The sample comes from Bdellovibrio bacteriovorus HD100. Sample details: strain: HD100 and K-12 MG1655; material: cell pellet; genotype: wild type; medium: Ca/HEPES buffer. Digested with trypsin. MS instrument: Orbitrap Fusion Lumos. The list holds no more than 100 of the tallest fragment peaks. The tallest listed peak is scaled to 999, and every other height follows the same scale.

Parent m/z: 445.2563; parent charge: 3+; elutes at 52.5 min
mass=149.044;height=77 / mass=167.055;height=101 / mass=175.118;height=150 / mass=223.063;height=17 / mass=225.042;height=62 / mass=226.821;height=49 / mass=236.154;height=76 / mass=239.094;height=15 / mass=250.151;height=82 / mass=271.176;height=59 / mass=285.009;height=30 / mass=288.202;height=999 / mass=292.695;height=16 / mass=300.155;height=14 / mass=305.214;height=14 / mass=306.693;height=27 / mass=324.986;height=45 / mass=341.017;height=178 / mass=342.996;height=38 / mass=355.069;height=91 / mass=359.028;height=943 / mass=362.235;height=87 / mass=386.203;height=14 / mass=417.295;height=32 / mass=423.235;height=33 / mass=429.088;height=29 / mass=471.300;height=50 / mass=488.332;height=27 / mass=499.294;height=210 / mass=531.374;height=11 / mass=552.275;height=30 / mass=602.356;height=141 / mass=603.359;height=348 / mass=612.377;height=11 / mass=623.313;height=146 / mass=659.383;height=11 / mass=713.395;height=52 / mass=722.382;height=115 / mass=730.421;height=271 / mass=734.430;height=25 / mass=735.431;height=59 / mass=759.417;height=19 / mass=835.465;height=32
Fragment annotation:
- 175.118: y1
- 423.235: y3
- 552.275: y4
- 623.313: y5
- 722.382: y6
- 835.465: y7
- 362.235: b1
- 499.294: b2
- 250.151: b2^2
- 612.377: b3
- 306.693: b3^2
- 471.300: a2
- 300.155: int VAE
- 305.214: tag ion
Putative peptide: [TMTpro]-GHLVAEFTR
P(correct): 99%
Modified residues: a TMTpro tag on the N-terminus
Chemical formula: C54[13C]7H97N15[15N]2O16
Precursor error: -0.3 ppm
Explained intensity: 21%
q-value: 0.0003
Stretches of unproven order: F7-T8